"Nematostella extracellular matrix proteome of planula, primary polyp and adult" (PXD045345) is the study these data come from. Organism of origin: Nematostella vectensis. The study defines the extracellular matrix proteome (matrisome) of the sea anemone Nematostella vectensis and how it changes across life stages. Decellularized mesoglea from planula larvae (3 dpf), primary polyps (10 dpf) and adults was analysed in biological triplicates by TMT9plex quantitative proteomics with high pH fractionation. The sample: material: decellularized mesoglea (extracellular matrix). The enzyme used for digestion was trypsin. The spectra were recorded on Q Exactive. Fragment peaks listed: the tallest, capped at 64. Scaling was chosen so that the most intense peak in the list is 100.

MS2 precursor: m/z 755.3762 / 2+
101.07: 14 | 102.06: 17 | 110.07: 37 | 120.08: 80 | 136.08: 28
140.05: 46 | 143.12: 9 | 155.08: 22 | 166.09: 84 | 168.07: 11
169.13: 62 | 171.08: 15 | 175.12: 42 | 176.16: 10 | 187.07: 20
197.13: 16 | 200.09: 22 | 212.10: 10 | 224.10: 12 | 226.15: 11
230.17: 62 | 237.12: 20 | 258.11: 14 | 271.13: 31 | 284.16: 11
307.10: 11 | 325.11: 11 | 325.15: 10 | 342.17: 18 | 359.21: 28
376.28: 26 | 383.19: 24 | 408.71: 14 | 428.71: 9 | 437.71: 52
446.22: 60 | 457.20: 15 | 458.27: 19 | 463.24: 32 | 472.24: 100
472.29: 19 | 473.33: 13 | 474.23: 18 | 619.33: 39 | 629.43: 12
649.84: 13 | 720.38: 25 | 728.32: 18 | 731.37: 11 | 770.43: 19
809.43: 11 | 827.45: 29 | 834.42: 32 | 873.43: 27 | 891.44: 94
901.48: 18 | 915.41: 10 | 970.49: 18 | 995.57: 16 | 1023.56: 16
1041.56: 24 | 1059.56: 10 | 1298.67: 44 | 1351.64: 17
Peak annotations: 891.44 = b(6); 166.09 = y(1); 120.08 = Imm-F; 230.17 = cleaved tag; 619.33 = b(3); 834.42 = b(5); 827.45 = b(6)-CH4SO; 359.21 = b(1); 873.43 = b(6)-H2O; 720.38 = b(4); 383.19 = GPVE internal; 237.12 = y(2); 472.29 = b(2); 770.43 = b(5)-CH4SO; 970.49 = b(7)-H2O; 102.06 = Imm-E; 1023.56 = b(8)-CH4SO; 258.11 = EGA internal
Candidates, best first: {"[TMT6plex]-EIM[Oxidation]TNGPVEGAF": 0.99}
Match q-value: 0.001 | From protein: Peptidase C1A papain C-terminal domain-containing protein (NEMVEDRAFT_v1g191860, A7SNX0) | Protein's organism: Nematostella vectensis | Termini: one end was not made by the enzyme | Stretches of unproven order: P7-G10